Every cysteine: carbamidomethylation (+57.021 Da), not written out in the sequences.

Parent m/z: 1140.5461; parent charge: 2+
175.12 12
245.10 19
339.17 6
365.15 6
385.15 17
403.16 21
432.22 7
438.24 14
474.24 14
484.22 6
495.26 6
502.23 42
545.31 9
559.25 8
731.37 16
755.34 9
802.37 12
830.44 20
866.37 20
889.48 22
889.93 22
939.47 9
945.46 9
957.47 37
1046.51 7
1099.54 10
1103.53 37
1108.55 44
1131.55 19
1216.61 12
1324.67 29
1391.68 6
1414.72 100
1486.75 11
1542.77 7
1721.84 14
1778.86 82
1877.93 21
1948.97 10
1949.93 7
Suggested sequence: unassigned
Precursor neutral mass: 2279.078 Da

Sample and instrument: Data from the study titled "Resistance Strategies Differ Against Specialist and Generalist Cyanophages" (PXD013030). Sample details: organism: Synechococcus; treatment: cyanophage infection. enzyme=trypsin. Tandem mass spectra were obtained on Q Exactive by means of HCD fragmentation.